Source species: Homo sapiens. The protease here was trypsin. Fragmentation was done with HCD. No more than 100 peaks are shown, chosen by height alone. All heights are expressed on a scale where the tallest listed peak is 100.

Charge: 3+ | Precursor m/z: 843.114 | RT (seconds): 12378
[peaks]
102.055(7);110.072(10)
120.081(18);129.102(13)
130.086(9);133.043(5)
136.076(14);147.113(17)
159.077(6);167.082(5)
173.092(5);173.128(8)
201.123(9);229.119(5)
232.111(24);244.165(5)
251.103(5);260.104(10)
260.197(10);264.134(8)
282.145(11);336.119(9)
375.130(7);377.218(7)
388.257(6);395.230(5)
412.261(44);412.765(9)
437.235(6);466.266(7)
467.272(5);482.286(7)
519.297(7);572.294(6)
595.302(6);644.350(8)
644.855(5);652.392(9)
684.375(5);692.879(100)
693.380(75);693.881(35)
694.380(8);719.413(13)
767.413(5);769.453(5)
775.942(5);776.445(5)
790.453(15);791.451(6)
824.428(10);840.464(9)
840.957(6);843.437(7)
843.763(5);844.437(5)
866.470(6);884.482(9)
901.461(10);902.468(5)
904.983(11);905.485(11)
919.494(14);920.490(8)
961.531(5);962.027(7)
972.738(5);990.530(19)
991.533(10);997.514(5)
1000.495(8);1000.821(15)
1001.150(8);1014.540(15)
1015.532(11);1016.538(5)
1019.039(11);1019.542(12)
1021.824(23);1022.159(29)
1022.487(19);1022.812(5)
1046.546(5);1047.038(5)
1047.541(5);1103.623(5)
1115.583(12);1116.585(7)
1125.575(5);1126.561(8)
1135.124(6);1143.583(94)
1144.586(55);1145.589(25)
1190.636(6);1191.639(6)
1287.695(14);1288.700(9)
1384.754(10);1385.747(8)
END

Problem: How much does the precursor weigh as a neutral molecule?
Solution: Subtract 1.00728 from the m/z and multiply the result by 3: 2526.320 Da.

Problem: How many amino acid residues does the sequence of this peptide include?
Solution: The peptide is 23 residues long.

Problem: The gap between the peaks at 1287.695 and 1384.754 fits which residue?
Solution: The gap equals 97.059 and corresponds to proline (P), which has a residue mass of 97.053.

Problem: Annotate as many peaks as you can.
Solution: imm(E) = 102.06, y1-H2O = 129.10, y1-NH3 = 130.09, a1 = 133.04, y1 = 147.11, int. AS = 159.08, int. LS-CO = 173.13, int. LS = 201.12, int. DL = 229.12, a2 = 232.11, b2 = 260.10, y2 = 260.20, int. PPS-H2O = 264.13, int. PPS = 282.15, b3 = 375.13, y3 = 388.26, int. PPSL = 395.23, int. PPSLA = 466.27, y4 = 519.30, b10^2+ = 572.29, y12^2+ = 644.35, y12^2+ iso1 = 644.86, y13-NH3^2+ = 684.38, y13^2+ = 692.88, y13^2+ iso1 = 693.38, y13^2+ iso2 = 693.88, y13^2+ iso3 = 694.38, y6 = 719.41, y7 = 790.45, y7 iso1 = 791.45, b8 = 901.46, b8 iso1 = 902.47, y8 = 919.49, y8 iso1 = 920.49, y9 = 990.53, y9 iso1 = 991.53, b9-NH3 = 997.51, b9 = 1014.54, y10 = 1103.62, a10 = 1115.58, a10 iso1 = 1116.59, b10-H2O = 1125.58, b10-NH3 = 1126.56, b10 = 1143.58, b10 iso1 = 1144.59, b10 iso2 = 1145.59, y11 = 1190.64, y11 iso1 = 1191.64, y12 = 1287.70, y12 iso1 = 1288.70, y13 = 1384.75, y13 iso1 = 1385.75

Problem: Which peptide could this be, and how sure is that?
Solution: {"C[Carbamidomethyl]VDLSRGLLEPPSLAEASLMQLK": "99%"}